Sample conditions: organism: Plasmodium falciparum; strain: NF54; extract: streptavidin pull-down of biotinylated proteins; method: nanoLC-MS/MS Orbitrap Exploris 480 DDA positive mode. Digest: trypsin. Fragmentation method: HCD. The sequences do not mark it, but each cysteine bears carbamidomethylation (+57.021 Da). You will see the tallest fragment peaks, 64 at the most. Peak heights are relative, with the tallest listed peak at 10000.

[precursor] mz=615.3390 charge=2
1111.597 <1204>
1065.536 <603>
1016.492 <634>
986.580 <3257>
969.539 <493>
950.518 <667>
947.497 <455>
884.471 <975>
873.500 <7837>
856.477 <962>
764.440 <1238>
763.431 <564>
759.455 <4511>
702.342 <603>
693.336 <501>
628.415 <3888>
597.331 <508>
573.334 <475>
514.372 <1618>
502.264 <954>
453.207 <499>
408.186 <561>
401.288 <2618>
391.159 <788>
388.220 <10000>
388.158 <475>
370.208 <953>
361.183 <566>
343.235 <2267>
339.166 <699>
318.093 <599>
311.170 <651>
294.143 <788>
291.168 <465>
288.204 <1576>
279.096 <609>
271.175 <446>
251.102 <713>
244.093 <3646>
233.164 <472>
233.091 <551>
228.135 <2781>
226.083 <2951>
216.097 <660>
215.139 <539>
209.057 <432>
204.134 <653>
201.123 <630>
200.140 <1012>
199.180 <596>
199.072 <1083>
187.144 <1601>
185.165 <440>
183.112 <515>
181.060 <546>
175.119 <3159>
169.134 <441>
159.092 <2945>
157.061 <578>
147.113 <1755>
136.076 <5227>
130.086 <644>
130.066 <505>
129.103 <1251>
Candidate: ENLNMNILIR (prob. 99%)
Modifications: none | Molecular formula: C52H92N16O16S | Mass error: +3.0 ppm | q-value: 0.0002 | Measured neutral mass: 1228.663 Da
Fragment ions:
  175.12 y1
  200.14 int NL-CO
  216.10 a2
  226.08 b2-H2O
  228.14 int NL
  244.09 b2
  271.18 y2-NH3
  288.20 y2
  339.17 b3-H2O
  401.29 y3
  453.21 b4-H2O
  514.37 y4
  628.42 y5
  759.46 y6
  856.48 y7-NH3
  873.50 y7
  986.58 y8